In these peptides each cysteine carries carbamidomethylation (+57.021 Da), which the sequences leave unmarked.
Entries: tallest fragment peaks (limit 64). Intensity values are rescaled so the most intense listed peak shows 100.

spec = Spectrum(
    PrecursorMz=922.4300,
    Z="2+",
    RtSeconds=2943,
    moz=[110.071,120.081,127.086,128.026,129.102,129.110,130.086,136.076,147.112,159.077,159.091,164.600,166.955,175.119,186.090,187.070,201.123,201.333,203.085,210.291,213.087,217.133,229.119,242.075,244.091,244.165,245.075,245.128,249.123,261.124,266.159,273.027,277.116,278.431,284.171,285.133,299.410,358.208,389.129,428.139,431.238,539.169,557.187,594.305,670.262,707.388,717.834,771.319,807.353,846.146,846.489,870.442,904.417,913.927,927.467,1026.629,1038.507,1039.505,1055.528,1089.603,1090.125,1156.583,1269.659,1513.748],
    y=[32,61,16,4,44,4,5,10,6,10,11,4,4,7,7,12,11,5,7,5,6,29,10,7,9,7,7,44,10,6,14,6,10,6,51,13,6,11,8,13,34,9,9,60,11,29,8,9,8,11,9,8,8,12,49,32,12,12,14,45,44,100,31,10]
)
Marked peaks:
- 1156.583: y9
- 120.081: imm(F)
- 594.305: y4
- 284.171: y2
- 927.467: y7
- 129.102: y1-H2O
- 431.238: y3
- 110.071: imm(H)
- 1269.659: y10
- 707.388: y5
- 1055.528: y8
- 266.159: y2-H2O
- 285.133: internal FH
- 428.139: b5-H2O
- 187.070: b2
- 913.927: parent-NH3++
- 1039.505: y8-NH3 13C
- 1038.507: y8-NH3
- 670.262: b7-H2O
- 1513.748: y12
- 159.077: a2
- 136.076: imm(Y)
- 557.187: b6-H2O
- 244.091: b3
- 771.319: b8-H2O
- 870.442: y6
- 389.129: internal EGSD
- 245.075: internal DE
- 147.112: y1
- 130.086: y1-NH3
Best match: GEGSDELTQGYIYFHK [0.99]
Modifications: none
Calculated mass: 1842.8424 Da
Matched intensity: 63%
Cleavages seen: 13 of 15
From protein: Asparagine synthetase [glutamine-hydrolyzing] (ASNS, P08243)
Taxon: Homo sapiens
Neutral mass: 1842.845 Da

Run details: The analysed material came from Homo sapiens. The spectra were recorded with HCD fragmentation.